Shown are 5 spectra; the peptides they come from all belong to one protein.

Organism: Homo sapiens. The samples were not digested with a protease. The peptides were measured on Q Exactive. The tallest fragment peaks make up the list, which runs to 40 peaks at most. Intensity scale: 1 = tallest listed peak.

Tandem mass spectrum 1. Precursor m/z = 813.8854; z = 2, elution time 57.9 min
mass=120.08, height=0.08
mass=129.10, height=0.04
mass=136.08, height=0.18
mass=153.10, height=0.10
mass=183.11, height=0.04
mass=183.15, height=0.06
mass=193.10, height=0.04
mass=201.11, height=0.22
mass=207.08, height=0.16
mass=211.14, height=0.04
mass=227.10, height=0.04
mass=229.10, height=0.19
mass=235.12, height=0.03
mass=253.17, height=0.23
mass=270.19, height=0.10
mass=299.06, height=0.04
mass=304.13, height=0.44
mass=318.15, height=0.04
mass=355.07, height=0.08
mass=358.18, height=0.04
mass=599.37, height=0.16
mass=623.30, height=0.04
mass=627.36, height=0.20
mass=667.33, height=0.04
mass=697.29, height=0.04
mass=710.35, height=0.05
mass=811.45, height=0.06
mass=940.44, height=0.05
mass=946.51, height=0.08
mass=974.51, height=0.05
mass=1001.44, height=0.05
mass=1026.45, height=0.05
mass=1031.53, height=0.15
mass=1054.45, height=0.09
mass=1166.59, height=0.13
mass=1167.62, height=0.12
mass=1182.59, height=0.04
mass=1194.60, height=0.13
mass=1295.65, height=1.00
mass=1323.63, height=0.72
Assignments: 136.08 = Imm-Y; 201.11 = int. PM-CO; 207.08 = y2; 227.10 = int. EP; 229.10 = int. PM; 253.17 = b2-NH3; 270.19 = b2; 304.13 = y3; 358.18 = int. PPY; 599.37 = a5; 627.36 = b5; 811.45 = b7; 946.51 = a8; 974.51 = b8; 1031.53 = b9; 1166.59 = a10; 1194.60 = b10; 1295.65 = a11; 1323.63 = b11
First choice: IRPPYPSYGYEPMG
Estimated confidence: firm, 99%

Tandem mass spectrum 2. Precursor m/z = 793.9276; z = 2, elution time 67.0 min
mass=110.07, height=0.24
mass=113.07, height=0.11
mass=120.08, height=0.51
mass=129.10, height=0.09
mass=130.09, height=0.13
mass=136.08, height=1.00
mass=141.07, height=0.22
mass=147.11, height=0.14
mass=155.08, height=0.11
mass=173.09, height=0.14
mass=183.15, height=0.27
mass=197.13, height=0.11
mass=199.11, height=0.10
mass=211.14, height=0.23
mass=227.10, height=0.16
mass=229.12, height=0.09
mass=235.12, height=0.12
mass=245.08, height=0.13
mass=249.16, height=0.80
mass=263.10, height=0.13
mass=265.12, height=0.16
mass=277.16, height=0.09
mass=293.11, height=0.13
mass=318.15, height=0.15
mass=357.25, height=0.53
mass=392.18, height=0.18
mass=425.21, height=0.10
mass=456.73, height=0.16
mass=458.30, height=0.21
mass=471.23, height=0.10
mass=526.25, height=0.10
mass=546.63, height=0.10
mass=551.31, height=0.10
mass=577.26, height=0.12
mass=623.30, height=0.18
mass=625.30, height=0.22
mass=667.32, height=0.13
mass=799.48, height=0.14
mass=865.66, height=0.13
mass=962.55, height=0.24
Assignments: 120.08 = Imm-F; 129.10 = y1-H2O; 130.09 = y1-NH3; 136.08 = Imm-Y; 147.11 = y1; 183.15 = int. PL-CO; 199.11 = int. TP; 211.14 = int. PL; 229.12 = int. EV; 249.16 = a2; 265.12 = int. YE-CO; 277.16 = b2; 293.11 = int. YE; 357.25 = y3; 392.18 = int. YEV; 458.30 = y4; 625.30 = b5; 799.48 = y7; 962.55 = y8
First choice: YINFSYEVLTPLK
Estimated confidence: firm, 99%

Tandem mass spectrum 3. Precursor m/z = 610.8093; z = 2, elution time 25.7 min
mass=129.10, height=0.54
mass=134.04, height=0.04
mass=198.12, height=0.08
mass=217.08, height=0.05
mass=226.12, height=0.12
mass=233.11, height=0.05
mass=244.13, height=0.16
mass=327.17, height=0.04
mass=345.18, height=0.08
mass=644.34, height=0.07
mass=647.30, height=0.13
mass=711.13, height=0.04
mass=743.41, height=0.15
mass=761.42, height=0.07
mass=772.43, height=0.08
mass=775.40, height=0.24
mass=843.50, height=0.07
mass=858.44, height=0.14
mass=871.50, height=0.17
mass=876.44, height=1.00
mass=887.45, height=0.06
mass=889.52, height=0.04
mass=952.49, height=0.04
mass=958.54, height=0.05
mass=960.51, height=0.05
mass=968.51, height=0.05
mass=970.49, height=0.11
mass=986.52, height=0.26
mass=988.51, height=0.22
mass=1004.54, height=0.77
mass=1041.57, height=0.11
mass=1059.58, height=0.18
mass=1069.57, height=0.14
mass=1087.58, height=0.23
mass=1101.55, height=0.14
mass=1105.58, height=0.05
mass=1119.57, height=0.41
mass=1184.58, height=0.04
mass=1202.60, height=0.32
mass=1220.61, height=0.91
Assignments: 134.04 = y1; 217.08 = b2; 233.11 = y2; 244.13 = int. DK; 327.17 = b3-H2O; 345.18 = b3; 647.30 = y5; 775.40 = y6; 858.44 = y7-H2O; 876.44 = y7; 960.51 = a8; 986.52 = y8-H2O; 988.51 = b8; 1004.54 = y8; 1059.58 = a9; 1069.57 = b9-H2O; 1087.58 = b9; 1101.55 = y9-H2O; 1119.57 = y9; 1220.61 = p
First choice: TDKTKREEVD
Estimated confidence: firm, 99%

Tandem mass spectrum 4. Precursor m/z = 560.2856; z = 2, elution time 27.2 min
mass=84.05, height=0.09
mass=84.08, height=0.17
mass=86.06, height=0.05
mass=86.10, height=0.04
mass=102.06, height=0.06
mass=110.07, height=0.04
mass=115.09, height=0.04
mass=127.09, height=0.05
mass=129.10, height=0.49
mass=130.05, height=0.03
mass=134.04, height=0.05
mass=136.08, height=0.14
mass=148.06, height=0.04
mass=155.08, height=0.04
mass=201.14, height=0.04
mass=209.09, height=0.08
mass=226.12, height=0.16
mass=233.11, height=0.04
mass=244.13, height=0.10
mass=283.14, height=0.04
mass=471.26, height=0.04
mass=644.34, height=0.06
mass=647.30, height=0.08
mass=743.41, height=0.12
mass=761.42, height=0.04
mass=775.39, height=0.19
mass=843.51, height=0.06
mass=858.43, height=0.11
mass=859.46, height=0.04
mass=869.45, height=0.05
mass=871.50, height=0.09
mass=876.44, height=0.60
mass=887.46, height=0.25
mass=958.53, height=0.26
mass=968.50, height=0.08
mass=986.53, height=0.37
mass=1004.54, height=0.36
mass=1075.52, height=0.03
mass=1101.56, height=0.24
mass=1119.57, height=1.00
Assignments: 84.05 = Imm-E-H2O; 84.08 = Imm-K-NH3; 102.06 = Imm-E; 134.04 = y1; 226.12 = b2-H2O; 233.11 = y2; 244.13 = b2; 647.30 = y5; 775.39 = y6; 858.43 = y7-H2O; 869.45 = b7-H2O; 876.44 = y7; 887.46 = b7; 958.53 = a8; 986.53 = b8; 1004.54 = y8; 1119.57 = p
First choice: DKTKREEVD
Estimated confidence: firm, 99%

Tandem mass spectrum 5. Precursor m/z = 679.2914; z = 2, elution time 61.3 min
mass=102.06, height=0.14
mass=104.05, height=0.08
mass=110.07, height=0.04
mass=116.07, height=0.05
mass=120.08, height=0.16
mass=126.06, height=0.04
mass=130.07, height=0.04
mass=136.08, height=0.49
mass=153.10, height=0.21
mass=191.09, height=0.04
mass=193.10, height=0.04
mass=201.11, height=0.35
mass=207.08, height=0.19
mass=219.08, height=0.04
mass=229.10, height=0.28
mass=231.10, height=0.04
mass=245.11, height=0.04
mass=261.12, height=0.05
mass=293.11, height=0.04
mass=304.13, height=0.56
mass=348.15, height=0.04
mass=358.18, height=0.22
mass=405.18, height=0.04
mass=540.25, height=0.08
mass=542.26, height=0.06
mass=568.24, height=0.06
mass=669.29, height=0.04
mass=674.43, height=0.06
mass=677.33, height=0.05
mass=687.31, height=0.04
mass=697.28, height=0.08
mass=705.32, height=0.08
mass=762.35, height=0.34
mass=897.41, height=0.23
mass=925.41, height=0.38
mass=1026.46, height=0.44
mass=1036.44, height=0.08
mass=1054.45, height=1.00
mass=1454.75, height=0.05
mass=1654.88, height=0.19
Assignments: 102.06 = Imm-E; 104.05 = Imm-M; 136.08 = Imm-Y; 201.11 = int. PM-CO; 207.08 = y2; 229.10 = int. PM; 261.12 = int. PY; 293.11 = int. YE; 304.13 = y3; 348.15 = int. YPS; 358.18 = b3; 405.18 = int. PSYG; 542.26 = b5; 568.24 = int. PSYGY; 677.33 = a6; 687.31 = b6-H2O; 697.28 = int. PSYGYE; 705.32 = b6; 762.35 = b7; 897.41 = a8; 925.41 = b8; 1026.46 = a9; 1036.44 = b9-H2O; 1054.45 = b9
First choice: PPYPSYGYEPMG
Estimated confidence: firm, 99%

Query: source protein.
Amelogenin, X isoform (AMELX, Q99217).

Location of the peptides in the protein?
YINFSYEVLTPLK (28-40), IRPPYPSYGYEPMG (45-58), PPYPSYGYEPMG (47-58), TDKTKREEVD (182-191), DKTKREEVD (183-191).

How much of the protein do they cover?
The peptides cover 37 of the 191 residues, i.e. 19%.